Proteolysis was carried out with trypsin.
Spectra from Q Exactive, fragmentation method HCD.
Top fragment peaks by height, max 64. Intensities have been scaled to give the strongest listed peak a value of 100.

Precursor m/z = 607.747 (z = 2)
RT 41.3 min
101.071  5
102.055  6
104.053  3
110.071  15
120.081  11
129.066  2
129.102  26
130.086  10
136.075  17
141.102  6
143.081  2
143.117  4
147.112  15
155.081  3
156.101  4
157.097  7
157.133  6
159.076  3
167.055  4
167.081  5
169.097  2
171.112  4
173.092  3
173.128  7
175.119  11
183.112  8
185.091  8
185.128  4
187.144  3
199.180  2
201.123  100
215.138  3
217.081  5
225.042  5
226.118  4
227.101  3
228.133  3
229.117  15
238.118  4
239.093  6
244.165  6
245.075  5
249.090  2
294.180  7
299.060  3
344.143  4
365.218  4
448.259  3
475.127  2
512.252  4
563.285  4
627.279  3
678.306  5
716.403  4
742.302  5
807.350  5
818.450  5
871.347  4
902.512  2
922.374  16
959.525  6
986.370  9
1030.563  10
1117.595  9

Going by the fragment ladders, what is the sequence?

The precursor's neutral mass is 1213.479 Da, given m/z 607.747 and charge 2+.

y ions read from the C-terminal end; the starting point is water plus a proton (19.018):
y1 147.112: +128.094 = K
y2 294.180: +147.068 = F
y3 365.218: +71.038 = A
y4 512.252: +147.034 = M(+15.99)
y5 627.279: +115.027 = D
y6 742.302: +115.023 = D
y7 871.347: +129.045 = E
y8 986.370: +115.023 = D
How far from the last y ion to MH+? 228.12 = possibly D + L/I, or E + V (order not shown)

b-ion ladder, read starting at the N-terminus, from a single proton (1.007):
b2 229.117: +228.110 = possibly D + L/I, or E + V, or M + P (order not shown)
b3 344.143: +115.026 = D

Combined: {228.110}DEDDM(+15.99)AFK. These steps give only the mass of each gap.

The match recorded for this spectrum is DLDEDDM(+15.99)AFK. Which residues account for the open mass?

DL weighs 228.111, for the gap of 228.110.
The whole peptide comes to 1213.481 Da, against 1213.479 measured.

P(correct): 0.99
Annotation: 102.055 = imm E, 104.053 = imm M, 120.081 = imm F, 129.102 = y1-H2O, 130.086 = y1-NH3, 147.112 = y1, 201.123 = a2, 217.081 = DE-CO internal, 229.117 = b2, 245.075 = DE internal, 294.180 = y2, 344.143 = b3, 365.218 = y3, 475.127 = DEDD internal, 512.252 = y4, 627.279 = y5, 678.306 = y6-CH4SO, 742.302 = y6, 807.350 = y7-CH4SO, 871.347 = y7, 922.374 = y8-CH4SO, 986.370 = y8